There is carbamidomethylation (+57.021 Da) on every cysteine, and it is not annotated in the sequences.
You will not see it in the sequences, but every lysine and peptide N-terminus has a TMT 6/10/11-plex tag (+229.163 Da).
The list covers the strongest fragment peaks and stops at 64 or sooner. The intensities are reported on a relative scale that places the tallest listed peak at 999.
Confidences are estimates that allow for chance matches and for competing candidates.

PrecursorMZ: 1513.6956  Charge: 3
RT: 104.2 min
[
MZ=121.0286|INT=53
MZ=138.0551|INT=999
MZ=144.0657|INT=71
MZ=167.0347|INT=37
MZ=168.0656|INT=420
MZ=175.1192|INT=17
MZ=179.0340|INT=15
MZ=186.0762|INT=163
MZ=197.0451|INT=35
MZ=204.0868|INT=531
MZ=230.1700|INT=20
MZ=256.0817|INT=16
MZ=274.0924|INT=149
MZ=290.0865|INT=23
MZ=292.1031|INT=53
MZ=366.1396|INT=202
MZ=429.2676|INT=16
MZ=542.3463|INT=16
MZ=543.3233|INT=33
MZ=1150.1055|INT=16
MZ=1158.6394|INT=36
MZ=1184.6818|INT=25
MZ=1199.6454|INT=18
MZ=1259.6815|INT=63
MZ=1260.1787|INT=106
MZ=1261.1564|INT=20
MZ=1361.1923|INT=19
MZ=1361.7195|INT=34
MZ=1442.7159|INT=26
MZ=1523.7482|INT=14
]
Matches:
1) AGALCLSNDTGLGLSLPASLR with an N-glycan of about 2223 Da, composition not settled, taking the precursor as the M+1 isotope peak, probability 90%
Precursor neutral mass: 4538.065 Da
Annotation:
138.0551 → HexNAc fragment
204.0868 → HexNAc
168.0656 → HexNAc-2H2O
366.1396 → HexHexNAc
186.0762 → HexNAc-H2O
1260.1787 → Y1^2+ M+1
144.0657 → HexNAc fragment
1259.6815 → Y1^2+
543.3233 → y5
1442.7159 → b13-17
1184.6818 → y12
230.1700 → tag ion
1361.1923 → Y2^2+
175.1192 → y1
429.2676 → b3
542.3463 → b4

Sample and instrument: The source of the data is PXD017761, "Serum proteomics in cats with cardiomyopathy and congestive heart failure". organism=Felis catus. The study looks for serum protein biomarkers of feline primary cardiomyopathy with congestive heart failure. Serum from cats with cardiomyopathy and congestive heart failure, cats with asymptomatic cardiomyopathy and healthy cats was compared by TMT-based quantitative proteomics. Each run is a TMT sixplex pool of five samples plus a pooled internal standard. Experimental condition: material: serum. Proteolysis was carried out with trypsin. Instrument used: Q Exactive.